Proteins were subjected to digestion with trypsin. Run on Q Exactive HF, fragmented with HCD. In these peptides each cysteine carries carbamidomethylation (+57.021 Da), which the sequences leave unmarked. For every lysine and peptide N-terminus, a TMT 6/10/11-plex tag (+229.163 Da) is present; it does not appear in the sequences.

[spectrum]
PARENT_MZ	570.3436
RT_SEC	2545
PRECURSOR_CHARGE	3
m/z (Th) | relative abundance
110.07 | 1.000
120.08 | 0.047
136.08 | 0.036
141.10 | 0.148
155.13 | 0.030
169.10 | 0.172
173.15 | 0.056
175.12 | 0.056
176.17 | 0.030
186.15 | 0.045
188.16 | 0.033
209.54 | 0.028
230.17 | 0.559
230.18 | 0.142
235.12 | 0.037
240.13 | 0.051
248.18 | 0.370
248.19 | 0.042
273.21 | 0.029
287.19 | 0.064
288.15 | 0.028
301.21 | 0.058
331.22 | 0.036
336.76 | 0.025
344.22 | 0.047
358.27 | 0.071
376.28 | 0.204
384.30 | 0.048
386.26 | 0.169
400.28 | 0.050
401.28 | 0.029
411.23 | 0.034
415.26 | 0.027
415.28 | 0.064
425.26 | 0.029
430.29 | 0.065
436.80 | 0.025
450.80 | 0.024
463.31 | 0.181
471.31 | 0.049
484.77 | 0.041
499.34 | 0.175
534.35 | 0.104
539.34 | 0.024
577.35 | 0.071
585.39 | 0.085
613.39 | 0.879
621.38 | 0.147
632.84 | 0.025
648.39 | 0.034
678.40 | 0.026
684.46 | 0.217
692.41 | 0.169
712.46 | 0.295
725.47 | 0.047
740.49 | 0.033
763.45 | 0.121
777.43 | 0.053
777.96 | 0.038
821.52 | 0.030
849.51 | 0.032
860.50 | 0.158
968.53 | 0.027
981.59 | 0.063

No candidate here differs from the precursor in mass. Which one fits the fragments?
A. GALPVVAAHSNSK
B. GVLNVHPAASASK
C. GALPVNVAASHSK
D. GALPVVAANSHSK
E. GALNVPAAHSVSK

B, GVLNVHPAASASK. Matched ions (b and y): 5 for A, 14 for B, 4 for C, 4 for D and 4 for E.

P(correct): 0.99
Fragment assignments: 110.07 [imm(H)]; 141.10 [internal PA-CO]; 169.10 [internal PA]; 230.17 [tag ion]; 235.12 [internal HP]; 240.13 [internal PAA]; 287.19 [b1]; 358.27 [a2]; 376.28 [y1]; 386.26 [b2]; 425.26 [b6 2+]; 463.31 [y2]; 499.34 [b3]; 534.35 [y3]; 585.39 [a4]; 613.39 [b4]; 621.38 [y4]; 684.46 [a5]; 692.41 [y5]; 712.46 [b5]; 763.45 [y6]; 821.52 [a6]; 849.51 [b6]; 860.50 [y7]